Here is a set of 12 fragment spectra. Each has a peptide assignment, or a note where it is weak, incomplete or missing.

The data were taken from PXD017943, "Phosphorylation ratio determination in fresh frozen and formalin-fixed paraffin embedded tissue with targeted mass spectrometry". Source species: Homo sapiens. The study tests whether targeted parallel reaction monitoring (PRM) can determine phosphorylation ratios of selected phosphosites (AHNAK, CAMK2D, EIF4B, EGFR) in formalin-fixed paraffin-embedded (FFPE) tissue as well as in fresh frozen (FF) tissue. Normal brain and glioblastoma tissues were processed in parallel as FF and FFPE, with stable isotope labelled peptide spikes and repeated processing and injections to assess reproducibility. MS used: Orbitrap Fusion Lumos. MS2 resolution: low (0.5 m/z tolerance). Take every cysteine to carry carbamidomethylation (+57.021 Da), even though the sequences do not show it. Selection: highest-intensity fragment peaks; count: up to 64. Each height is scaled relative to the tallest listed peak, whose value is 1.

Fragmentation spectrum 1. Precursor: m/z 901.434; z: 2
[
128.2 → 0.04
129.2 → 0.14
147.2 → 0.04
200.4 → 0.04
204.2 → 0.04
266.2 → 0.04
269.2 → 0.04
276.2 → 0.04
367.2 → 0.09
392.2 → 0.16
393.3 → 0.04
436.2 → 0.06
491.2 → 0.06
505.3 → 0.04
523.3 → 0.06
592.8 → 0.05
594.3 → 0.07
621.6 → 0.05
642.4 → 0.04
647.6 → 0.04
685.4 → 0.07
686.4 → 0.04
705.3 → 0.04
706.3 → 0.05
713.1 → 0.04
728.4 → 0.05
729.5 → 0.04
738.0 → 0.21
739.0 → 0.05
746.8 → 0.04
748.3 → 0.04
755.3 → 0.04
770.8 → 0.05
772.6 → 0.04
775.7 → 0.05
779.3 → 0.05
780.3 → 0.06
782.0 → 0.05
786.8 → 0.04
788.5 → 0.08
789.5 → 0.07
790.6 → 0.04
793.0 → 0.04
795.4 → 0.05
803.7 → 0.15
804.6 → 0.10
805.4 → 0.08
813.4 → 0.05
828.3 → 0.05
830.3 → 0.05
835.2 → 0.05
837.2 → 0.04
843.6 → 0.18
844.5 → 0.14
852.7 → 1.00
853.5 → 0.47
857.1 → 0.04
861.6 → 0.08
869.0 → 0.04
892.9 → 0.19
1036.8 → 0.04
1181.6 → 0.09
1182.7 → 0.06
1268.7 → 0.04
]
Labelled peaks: 147.2 is y1 +K, 392.2 is y4 +TGS, 491.2 is y5 +V, 685.4 is y7 +GH, 813.4 is y8 +Q, 1181.6 is y12, 1268.7 is y13 +S, 367.2 is b3 +KTH, 129.2 is y1-H2O, 795.4 is y8-H2O, 738.0 is y15-H3PO4++, 788.5 is y16-H3PO4++, 436.2 is b4-H3PO4, 523.3 is b5-H3PO4, 852.7 is parent-H3PO4++, 393.3 is y4 isotope, 1182.7 is y12 isotope
Candidate: KTHS[Phospho]SPALSQGHVTGSK [fair, 80%] / KTHSS[Phospho]PALSQGHVTGSK [speculative, 15%]
Protein match: PH and SEC7 domain-containing protein 2 (PSD2, Q9BQI7)
Protein's organism: Homo sapiens

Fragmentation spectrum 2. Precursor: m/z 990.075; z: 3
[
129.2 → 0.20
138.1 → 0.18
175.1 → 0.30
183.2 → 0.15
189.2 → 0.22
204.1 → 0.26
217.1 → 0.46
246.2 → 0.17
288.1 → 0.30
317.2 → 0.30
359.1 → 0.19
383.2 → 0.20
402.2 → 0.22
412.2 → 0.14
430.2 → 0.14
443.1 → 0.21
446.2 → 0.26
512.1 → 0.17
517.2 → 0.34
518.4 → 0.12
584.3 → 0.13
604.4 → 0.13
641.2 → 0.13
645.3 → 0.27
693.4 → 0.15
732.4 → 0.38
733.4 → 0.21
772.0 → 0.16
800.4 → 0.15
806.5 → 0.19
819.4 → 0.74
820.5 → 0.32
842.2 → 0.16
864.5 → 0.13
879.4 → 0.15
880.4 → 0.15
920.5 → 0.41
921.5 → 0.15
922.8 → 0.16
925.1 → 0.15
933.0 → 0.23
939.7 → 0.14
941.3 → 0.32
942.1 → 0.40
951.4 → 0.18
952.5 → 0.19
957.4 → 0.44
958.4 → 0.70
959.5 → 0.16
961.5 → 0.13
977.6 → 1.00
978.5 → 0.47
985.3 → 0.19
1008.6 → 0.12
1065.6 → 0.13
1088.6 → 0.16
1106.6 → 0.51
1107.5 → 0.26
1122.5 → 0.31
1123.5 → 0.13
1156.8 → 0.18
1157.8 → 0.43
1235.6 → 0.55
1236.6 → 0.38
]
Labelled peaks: 175.1 is y1 +R, 246.2 is y2 +A, 317.2 is y3 +A, 446.2 is y4 +E, 517.2 is y5 +A, 645.3 is y6 +Q, 732.4 is y7 +S, 819.4 is y8 +S, 920.5 is y9 +T, 977.6 is y10 +G, 1106.6 is y11 +E, 952.5 is y18++, 217.1 is b2 +SE, 288.1 is b3 +A, 359.1 is b4 +A, 430.2 is b5 +A, 383.2 is b8++ +PHT, 880.4 is b9 +D, 951.4 is b10 +A, 1065.6 is b12 +GG, 1122.5 is b13 +G, 1088.6 is y11-H2O, 412.2 is b5-H2O, 189.2 is a2, 402.2 is a5, 1235.6 is y12 or b14, 957.4 is parent-H3PO4+++, 518.4 is y5 isotope, 733.4 is y7 isotope, 820.5 is y8 isotope, 921.5 is y9 isotope, 978.5 is y10 isotope, 1107.5 is y11 isotope, 1123.5 is b13 isotope
Candidate: SEAAAPHTDAGGGLS[Phospho]SDEEEGTSSQAEAAR [tentative, 50%] / SEAAAPHTDAGGGLSS[Phospho]DEEEGTSSQAEAAR [tentative, 45%]
Protein match: DNA repair protein complementing XP-C cells (XPC, Q01831)
Protein's organism: Homo sapiens

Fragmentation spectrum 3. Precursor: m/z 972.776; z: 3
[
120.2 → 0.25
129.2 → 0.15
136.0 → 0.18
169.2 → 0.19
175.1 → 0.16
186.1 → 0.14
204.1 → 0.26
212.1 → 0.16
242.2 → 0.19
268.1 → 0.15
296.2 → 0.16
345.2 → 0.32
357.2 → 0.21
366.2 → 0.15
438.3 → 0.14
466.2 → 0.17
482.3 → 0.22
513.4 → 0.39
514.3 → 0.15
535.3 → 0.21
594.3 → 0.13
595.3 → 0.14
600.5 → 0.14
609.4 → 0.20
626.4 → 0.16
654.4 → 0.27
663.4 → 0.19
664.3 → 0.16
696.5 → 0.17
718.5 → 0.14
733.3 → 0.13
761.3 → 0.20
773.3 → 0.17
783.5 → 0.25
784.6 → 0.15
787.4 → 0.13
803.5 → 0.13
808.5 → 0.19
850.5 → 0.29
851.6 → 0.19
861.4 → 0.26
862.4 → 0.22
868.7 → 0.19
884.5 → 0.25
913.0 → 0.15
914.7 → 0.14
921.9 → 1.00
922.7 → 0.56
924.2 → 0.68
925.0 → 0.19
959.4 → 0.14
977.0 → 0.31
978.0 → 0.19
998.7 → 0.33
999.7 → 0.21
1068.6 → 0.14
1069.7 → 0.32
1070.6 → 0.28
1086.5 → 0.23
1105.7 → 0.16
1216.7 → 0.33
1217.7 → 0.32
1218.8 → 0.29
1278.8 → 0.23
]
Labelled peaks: 175.1 is y1 +R, 345.2 is y3 +GI, 482.3 is y4 +H, 595.3 is y5 +L, 696.5 is y6 +T, 783.5 is y7 +S, 884.5 is y8 +T, 998.7 is y9 +N, 1069.7 is y10 +A, 1216.7 is y11 +F, 921.9 is y17++, 296.2 is b3-H3PO4, 366.2 is a3, 120.2 is F immonium, 784.6 is y7 isotope, 999.7 is y9 isotope, 1217.7 is y11 isotope
Candidate: ES[Phospho]PSEGS[Phospho]LQPSSIQIFANTSTLHGIR [tentative, 45%] / ES[Phospho]PS[Phospho]EGSLQPSSIQIFANTSTLHGIR [speculative, 25%] / ESPS[Phospho]EGS[Phospho]LQPSSIQIFANTSTLHGIR [speculative, 10%] / ES[Phospho]PSEGSLQPS[Phospho]SIQIFANTSTLHGIR [speculative, 5%]
Protein match: Acid-sensing ion channel 2 (ASIC2, Q16515)
Protein's organism: Homo sapiens

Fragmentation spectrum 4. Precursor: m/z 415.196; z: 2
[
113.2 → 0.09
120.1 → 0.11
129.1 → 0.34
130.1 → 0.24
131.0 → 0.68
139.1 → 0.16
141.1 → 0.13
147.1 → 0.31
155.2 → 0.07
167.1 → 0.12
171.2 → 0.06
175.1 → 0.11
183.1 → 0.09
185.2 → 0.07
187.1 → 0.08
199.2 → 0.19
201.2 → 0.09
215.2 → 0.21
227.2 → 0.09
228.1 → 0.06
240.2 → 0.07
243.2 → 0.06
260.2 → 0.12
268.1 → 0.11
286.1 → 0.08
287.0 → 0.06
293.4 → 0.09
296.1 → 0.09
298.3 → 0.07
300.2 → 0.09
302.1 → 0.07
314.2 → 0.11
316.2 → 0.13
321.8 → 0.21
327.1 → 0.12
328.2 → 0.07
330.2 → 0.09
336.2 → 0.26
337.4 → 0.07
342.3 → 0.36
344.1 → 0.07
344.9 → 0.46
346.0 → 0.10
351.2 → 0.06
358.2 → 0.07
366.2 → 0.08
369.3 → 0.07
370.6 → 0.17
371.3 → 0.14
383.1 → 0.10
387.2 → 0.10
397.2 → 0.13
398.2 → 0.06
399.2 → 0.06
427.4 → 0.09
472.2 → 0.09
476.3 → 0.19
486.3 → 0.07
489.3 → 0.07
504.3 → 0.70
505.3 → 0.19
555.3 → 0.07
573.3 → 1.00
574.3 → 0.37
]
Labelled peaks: 147.1 is y1 +K, 260.2 is y2 +L, 504.3 is y4 +PF, 336.2 is y5++ +S[Phospho], 129.1 is y1-H2O, 243.2 is y2-NH3, 486.3 is y4-H2O, 573.3 is y5-H3PO4, 141.1 is b2-H2O, 472.2 is b5-H3PO4, 131.0 is a2, 366.2 is parent-H3PO4++, 120.1 is F immonium, 505.3 is y4 isotope, 574.3 is y5-H3PO4 isotope
Candidate: SAS[Phospho]PFLK [good, 90%] / S[Phospho]ASPFLK [speculative, 5%]
Chemical formula: C35H57N8O13P

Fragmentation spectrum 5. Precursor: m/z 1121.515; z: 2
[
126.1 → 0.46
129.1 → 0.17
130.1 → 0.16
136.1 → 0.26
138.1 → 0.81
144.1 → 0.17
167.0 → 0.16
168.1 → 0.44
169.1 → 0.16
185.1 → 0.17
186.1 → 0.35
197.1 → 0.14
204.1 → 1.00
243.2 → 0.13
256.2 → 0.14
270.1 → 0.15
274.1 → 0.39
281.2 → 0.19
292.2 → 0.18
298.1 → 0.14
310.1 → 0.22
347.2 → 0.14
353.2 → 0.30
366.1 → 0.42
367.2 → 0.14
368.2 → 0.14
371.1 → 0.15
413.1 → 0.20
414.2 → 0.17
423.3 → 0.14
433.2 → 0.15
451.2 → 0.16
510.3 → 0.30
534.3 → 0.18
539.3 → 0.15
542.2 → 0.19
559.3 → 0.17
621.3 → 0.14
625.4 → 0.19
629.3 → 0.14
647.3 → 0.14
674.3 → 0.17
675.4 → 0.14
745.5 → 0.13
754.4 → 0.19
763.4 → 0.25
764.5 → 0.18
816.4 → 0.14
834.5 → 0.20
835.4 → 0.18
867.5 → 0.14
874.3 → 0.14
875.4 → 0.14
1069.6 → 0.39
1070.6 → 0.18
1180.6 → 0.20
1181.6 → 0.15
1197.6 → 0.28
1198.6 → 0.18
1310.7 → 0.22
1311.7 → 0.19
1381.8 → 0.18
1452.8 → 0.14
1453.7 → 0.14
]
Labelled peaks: 310.1 is y2 +YK, 423.3 is y3 +L, 510.3 is y4 +S, 625.4 is y5 +D, 754.4 is y6 +E, 867.5 is y7 +L, 1069.6 is y9 +SD, 1197.6 is y10 +Q, 1310.7 is y11 +L, 1381.8 is y12 +A, 1452.8 is y13 +A, 281.2 is b2 +S[Phospho]L, 368.2 is b3 +S, 129.1 is y1-H2O, 292.2 is y2-H2O, 1180.6 is y10-NH3, 451.2 is b4-H2O, 534.3 is b5-H3PO4, 621.3 is b6-H3PO4, 763.4 is b8-H3PO4, 834.5 is b9-H3PO4, 136.1 is Y immonium, 1070.6 is y9 isotope, 1181.6 is y10-NH3 isotope, 1198.6 is y10 isotope, 1311.7 is y11 isotope, 1453.7 is y13 isotope
Candidate: S[Phospho]LSTYSAAALQSDLEDSLYK [tentative, 55%] / SLS[Phospho]TYSAAALQSDLEDSLYK [speculative, 30%] / SLST[Phospho]YSAAALQSDLEDSLYK [speculative, 5%]
Protein match: SRC kinase signaling inhibitor 1 (SRCIN1, Q9C0H9)
Protein's organism: Homo sapiens

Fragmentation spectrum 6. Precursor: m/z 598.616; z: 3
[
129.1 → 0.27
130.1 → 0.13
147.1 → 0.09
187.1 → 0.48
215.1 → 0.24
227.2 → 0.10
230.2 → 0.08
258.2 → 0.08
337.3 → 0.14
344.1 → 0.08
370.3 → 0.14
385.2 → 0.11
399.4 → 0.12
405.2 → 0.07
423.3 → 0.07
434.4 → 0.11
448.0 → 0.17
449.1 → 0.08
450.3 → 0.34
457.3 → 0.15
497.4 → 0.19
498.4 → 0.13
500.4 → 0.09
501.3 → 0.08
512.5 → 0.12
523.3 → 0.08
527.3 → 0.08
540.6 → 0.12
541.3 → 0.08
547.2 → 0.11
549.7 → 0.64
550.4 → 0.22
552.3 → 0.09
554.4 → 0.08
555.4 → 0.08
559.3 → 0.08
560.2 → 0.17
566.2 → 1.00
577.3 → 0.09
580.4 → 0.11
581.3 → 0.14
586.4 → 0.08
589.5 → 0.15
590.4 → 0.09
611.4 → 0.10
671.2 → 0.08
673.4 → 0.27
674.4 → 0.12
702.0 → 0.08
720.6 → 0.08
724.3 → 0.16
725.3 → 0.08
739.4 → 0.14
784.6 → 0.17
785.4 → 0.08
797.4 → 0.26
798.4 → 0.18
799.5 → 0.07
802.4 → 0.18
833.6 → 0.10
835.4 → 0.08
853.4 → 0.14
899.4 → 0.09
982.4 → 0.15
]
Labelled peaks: -
Candidate: unassigned

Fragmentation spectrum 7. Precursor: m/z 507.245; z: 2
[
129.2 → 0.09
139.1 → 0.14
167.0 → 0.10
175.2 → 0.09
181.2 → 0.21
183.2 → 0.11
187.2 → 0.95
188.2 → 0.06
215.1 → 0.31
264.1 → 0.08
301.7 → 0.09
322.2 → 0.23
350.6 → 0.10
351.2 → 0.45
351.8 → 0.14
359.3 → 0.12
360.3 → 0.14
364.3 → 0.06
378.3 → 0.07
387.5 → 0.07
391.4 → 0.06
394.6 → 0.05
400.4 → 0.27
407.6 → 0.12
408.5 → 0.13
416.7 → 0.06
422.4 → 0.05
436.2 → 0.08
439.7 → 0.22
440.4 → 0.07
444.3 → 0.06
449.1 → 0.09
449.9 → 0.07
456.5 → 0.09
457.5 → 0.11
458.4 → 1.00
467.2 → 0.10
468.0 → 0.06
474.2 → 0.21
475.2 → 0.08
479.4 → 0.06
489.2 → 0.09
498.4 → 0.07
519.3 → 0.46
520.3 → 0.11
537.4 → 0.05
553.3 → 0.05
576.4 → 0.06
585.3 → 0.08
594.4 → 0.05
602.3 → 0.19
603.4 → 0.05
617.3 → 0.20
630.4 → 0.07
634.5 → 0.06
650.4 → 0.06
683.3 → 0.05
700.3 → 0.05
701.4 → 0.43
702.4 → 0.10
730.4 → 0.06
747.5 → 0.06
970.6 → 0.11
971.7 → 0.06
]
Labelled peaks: 175.2 is y1 +R, 359.3 is y3 +SP, 456.5 is y4 +P, 553.3 is y5 +P, 650.4 is y6 +P, 360.3 is y7-H3PO4++, 458.4 is parent-H3PO4++, 498.4 is parent-H2O++
Candidate: VPS[Phospho]PPPSPR [good, 95%]
Chemical formula: C42H69N12O15P
Protein match: Pleckstrin homology domain-containing family G member 5 (PLEKHG5, O94827)
Protein's organism: Homo sapiens

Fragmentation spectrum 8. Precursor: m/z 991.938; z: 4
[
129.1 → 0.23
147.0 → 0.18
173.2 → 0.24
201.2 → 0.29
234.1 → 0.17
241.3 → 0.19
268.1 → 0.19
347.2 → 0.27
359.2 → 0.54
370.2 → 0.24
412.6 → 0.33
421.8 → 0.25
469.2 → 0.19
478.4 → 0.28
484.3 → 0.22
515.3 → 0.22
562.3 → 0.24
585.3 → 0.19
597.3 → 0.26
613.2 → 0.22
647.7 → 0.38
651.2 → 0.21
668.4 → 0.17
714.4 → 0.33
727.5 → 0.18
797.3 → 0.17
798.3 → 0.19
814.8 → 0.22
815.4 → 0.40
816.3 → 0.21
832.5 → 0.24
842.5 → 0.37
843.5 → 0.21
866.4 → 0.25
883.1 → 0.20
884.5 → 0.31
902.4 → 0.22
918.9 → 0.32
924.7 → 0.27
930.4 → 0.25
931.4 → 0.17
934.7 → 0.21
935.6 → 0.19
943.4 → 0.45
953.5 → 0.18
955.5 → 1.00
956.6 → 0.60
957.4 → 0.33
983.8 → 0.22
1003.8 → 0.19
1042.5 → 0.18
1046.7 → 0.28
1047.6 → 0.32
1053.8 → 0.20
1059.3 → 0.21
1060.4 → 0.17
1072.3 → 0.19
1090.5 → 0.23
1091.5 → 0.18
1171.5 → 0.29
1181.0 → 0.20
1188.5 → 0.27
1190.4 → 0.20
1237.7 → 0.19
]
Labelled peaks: -
Candidate: no reliable match

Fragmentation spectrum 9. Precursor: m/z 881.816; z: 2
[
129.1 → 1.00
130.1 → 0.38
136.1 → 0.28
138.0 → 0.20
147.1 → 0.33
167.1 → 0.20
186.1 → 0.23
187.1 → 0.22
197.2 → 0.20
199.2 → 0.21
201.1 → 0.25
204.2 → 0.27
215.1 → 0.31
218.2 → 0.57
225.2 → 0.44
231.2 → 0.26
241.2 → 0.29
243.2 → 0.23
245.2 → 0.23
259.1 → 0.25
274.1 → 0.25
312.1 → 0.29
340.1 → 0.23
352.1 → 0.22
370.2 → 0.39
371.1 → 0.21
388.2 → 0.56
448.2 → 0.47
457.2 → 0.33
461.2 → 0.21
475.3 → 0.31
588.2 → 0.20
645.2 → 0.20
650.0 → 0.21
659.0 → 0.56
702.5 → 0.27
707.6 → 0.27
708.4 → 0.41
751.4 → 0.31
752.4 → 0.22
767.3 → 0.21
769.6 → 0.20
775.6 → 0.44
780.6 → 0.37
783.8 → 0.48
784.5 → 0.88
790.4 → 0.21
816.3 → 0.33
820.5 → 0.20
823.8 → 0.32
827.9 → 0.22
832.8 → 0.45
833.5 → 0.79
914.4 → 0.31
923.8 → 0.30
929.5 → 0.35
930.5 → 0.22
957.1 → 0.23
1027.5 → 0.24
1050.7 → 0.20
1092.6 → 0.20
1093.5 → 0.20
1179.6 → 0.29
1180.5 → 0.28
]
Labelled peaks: 147.1 is y1 +K, 218.2 is y2 +A, 448.2 is y4 +TE, 388.2 is b3 +YSH, 475.3 is b4 +S, 751.4 is b6 +YL, 129.1 is y1-H2O, 201.1 is y2-NH3, 914.4 is y8-H3PO4, 1027.5 is y9-H3PO4, 370.2 is b3-H2O, 457.2 is b4-H2O, 820.5 is b7-H3PO4, 832.8 is parent-H3PO4++
Candidate: YSHSYLS[Phospho]DS[Phospho]DTEAK [good, 85%]
Chemical formula: C68H101N17O34P2
Protein match: Unconventional myosin-XVIIIa (MYO18A, Q92614)
Protein's organism: Homo sapiens

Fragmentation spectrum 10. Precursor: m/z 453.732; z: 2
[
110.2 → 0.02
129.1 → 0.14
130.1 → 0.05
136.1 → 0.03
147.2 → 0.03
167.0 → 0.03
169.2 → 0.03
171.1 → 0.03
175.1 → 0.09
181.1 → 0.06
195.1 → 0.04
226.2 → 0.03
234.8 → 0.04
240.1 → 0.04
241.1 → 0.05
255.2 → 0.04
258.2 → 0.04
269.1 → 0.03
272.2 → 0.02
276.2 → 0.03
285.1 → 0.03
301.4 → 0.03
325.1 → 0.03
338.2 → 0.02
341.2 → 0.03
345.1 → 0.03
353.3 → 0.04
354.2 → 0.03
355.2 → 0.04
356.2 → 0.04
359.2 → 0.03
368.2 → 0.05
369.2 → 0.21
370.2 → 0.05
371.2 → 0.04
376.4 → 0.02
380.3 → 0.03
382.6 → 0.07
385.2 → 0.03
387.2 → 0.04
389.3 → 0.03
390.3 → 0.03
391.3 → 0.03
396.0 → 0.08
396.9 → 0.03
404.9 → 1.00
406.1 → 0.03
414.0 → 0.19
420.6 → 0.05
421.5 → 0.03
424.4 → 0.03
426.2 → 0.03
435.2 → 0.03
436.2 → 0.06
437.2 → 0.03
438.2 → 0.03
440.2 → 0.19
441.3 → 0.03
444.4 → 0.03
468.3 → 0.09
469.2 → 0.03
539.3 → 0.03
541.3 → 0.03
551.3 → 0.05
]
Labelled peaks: 175.1 is y1 +R, 414.0 is b4, 551.3 is b5 +H, 258.2 is y2-H3PO4, 404.9 is parent-H3PO4++
Candidate: KLATHT[Phospho]R [fair, 80%] / KLAT[Phospho]HTR [speculative, 5%]

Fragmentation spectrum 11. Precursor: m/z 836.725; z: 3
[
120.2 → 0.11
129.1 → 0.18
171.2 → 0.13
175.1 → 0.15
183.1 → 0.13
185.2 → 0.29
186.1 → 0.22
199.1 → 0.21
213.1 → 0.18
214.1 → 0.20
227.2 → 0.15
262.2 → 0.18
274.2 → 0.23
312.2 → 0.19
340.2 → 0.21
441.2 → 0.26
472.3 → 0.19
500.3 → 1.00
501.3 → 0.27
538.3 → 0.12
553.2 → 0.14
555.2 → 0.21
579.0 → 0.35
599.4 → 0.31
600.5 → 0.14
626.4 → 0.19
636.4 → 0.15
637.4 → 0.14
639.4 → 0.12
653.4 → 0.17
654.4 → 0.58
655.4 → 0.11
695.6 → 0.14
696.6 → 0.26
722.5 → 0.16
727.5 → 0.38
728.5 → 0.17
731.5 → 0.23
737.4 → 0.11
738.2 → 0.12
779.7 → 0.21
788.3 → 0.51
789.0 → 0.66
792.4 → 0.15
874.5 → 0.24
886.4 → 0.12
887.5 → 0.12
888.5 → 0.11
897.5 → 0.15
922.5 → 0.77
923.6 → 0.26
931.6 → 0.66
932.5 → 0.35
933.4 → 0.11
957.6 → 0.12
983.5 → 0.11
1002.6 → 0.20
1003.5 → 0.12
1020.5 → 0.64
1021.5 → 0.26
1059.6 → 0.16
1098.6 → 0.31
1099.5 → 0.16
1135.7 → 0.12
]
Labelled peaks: 175.1 is y1 +R, 274.2 is y2 +V, 500.3 is y4 +PE, 599.4 is y5 +V, 727.5 is y6 +Q, 874.5 is y7 +F, 931.6 is y8 +G, 1002.6 is y9 +A, 1059.6 is y10 +G, 579.0 is y11++ +P, 213.1 is b2 +VI, 653.4 is b6, 983.5 is b9 +SGW, 1098.6 is b10 +D, 722.5 is b7-H2O, 185.2 is a2, 120.2 is F immonium, 501.3 is y4 isotope, 600.5 is y5 isotope, 728.5 is y6 isotope, 932.5 is y8 isotope, 1003.5 is y9 isotope, 1099.5 is b10 isotope
Candidate: VITTHTSGWDSS[Phospho]PGAGFQVPEVR [fair, 70%] / VITTHTSGWDS[Phospho]SPGAGFQVPEVR [speculative, 25%]
Protein match: MAP6 domain-containing protein 1 (MAP6D1, Q9H9H5)
Protein's organism: Homo sapiens

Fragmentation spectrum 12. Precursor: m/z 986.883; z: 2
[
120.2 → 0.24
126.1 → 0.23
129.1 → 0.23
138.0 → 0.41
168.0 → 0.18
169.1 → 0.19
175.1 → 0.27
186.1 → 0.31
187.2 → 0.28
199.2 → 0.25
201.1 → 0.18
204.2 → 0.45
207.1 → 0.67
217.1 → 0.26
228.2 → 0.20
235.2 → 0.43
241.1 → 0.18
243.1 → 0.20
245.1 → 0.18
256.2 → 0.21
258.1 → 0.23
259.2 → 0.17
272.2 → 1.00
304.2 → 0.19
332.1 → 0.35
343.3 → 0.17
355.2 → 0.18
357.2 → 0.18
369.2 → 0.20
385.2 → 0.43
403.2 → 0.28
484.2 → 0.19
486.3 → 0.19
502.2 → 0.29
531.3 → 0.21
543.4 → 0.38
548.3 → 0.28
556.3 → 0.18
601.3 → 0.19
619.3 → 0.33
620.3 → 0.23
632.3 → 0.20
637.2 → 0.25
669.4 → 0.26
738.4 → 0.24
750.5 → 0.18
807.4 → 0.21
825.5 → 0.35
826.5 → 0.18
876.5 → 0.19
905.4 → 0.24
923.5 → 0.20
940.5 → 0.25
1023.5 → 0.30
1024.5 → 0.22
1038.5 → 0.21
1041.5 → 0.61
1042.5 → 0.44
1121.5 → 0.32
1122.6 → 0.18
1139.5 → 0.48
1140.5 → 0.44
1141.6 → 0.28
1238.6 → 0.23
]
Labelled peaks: 175.1 is y1 +R, 272.2 is y2 +P, 385.2 is y3 +L, 486.3 is y4 +T, 543.4 is y5 +G, 235.2 is b2 +SF, 637.2 is b6, 669.4 is y7-H3PO4, 1038.5 is y10-H3PO4, 1139.5 is y11-H3PO4, 1238.6 is y12-H3PO4, 217.1 is b2-H2O, 304.2 is b3-H2O, 548.3 is b5-H2O, 207.1 is a2, 619.3 is b6-H2O or y11++, 120.2 is F immonium
Candidate: SFSEDAVTDS[Phospho]SGS[Phospho]GTLPR [tentative, 45%] / SFSEDAVTDSS[Phospho]GS[Phospho]GTLPR [speculative, 35%] / SFSEDAVTDS[Phospho]S[Phospho]GSGTLPR [speculative, 15%]
Protein match: Inverted formin-2 (INF2, Q27J81)
Protein's organism: Homo sapiens